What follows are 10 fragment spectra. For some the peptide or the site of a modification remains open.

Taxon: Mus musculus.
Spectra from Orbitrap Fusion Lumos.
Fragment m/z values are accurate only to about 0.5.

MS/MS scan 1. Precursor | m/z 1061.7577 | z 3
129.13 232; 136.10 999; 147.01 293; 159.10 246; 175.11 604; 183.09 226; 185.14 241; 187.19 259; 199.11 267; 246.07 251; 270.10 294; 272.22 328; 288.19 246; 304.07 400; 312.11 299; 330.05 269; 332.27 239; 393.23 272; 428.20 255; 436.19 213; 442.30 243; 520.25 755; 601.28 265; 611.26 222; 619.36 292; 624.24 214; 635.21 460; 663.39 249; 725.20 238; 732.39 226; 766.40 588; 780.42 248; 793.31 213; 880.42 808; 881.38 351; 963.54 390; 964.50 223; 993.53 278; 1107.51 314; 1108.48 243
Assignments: no ion series assigned
Rank 1: no confident match

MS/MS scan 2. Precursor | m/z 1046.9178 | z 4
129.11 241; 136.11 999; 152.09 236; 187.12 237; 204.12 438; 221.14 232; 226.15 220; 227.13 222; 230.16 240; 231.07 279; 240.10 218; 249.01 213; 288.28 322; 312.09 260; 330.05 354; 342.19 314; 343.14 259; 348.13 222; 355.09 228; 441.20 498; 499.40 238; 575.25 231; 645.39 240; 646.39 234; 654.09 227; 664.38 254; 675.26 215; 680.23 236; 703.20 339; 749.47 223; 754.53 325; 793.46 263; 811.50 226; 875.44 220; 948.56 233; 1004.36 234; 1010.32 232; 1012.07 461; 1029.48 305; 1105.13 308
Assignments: no ion series assigned
Rank 1: unidentified

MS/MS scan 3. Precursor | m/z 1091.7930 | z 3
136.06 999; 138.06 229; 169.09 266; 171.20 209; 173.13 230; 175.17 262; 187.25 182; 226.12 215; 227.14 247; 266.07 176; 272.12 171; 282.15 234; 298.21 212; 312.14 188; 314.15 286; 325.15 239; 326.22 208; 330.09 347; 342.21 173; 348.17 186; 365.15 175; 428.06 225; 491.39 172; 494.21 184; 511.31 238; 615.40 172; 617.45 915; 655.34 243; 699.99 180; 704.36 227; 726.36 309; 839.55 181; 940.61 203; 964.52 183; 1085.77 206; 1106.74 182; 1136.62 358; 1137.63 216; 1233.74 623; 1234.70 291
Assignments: no ion series assigned
Rank 1: no reliable match

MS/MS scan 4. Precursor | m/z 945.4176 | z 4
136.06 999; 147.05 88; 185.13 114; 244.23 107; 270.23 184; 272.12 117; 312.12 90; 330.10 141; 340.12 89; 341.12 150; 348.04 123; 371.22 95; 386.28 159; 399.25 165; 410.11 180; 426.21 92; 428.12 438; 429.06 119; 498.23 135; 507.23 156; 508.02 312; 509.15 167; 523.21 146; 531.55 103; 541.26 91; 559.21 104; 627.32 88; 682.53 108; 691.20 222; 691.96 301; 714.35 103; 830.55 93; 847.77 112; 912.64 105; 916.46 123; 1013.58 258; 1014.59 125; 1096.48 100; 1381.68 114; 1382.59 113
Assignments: no ion series assigned
Rank 1: unidentified

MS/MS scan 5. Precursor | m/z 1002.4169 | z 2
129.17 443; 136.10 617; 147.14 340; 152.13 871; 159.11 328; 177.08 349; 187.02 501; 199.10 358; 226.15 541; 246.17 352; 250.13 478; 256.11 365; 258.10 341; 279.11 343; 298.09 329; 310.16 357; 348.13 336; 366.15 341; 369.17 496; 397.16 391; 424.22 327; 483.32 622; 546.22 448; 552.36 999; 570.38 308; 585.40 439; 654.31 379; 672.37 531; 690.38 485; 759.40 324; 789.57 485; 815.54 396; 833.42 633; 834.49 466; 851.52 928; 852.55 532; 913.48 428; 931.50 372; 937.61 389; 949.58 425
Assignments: no ion series assigned
Rank 1: none found

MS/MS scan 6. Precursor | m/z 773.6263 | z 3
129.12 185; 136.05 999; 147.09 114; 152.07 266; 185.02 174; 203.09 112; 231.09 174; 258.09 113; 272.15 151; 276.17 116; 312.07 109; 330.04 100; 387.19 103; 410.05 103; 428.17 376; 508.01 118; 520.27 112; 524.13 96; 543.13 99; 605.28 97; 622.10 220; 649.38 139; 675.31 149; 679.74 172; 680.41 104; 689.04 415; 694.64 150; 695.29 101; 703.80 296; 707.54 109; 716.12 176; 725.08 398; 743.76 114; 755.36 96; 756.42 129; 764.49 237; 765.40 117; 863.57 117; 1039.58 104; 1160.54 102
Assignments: no ion series assigned
Rank 1: unidentified

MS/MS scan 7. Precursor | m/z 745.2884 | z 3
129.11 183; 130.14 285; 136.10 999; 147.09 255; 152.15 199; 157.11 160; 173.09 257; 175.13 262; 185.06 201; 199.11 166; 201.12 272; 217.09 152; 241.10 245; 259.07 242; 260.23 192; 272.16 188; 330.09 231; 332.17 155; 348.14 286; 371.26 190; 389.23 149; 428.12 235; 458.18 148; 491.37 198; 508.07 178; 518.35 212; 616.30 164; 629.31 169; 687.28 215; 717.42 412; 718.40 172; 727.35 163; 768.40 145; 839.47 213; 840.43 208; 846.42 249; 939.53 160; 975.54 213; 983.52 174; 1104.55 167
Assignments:
mz,ion
147.09,y1
389.23,y3
518.35,y4
717.42,y6
846.42,y7
975.54,y8
1104.55,y9
201.12,b2
129.11,y1-H2O
130.14,y1-NH3
371.26,y3-H2O
616.30,b7-H3PO4
687.28,b8-H3PO4
173.09,a2
629.31,y5-NH3 or a6
718.40,y6 isotope
Rank 1: AESSDS[Phospho]GAESEEEEAQEELK (prob. 0.35); AESS[Phospho]DSGAESEEEEAQEELK (prob. 0.30); AES[Phospho]SDSGAESEEEEAQEELK (prob. 0.30); AESSDSGAES[Phospho]EEEEAQEELK (prob. 0.05)
The peaks do not settle the modification site.

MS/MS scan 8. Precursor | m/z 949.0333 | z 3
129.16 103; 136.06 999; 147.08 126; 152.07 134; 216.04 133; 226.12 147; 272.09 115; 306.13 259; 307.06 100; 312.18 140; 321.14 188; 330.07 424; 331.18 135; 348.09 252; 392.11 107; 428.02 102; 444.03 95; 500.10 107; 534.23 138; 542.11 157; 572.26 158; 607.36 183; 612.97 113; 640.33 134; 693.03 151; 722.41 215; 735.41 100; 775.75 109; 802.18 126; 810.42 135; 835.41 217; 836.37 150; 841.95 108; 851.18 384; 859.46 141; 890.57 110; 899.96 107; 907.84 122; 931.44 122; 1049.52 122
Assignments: no ion series assigned
Rank 1: unidentified

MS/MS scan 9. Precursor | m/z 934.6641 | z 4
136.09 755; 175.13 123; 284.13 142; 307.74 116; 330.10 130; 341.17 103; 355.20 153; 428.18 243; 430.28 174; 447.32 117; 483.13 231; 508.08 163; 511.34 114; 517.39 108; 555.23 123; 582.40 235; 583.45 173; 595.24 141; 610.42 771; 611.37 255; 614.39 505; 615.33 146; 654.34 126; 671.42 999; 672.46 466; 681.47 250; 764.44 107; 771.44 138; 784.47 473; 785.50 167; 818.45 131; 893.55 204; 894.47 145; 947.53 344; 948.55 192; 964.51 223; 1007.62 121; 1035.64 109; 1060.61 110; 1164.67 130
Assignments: no ion series assigned
Rank 1: no reliable match

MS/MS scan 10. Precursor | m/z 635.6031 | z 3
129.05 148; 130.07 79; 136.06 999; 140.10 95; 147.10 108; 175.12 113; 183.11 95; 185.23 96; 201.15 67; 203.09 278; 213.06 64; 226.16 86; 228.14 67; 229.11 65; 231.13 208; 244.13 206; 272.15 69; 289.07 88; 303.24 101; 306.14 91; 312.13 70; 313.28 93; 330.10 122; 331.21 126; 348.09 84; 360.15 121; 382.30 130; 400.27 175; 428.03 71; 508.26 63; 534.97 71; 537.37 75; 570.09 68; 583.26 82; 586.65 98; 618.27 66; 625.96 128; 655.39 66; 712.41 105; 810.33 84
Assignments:
mz,ion
147.10,y1
331.21,y3
810.33,y7
231.13,b2
360.15,b3
129.05,y1-H2O
712.41,y7-H3PO4
534.97,y11-H3PO4^2
618.27,y12-H3PO4^2
213.06,b2-H2O
655.39,b13-H3PO4^2
203.09,a2
400.27,y4-H3PO4 or y8-H3PO4^2
Rank 1: TEEVLS[Phospho]PDGSPSKS[Phospho]PSK (prob. 0.55); TEEVLSPDGS[Phospho]PSKS[Phospho]PSK (prob. 0.30); TEEVLS[Phospho]PDGSPS[Phospho]KSPSK (prob. 0.05)
The peaks do not settle the modification site.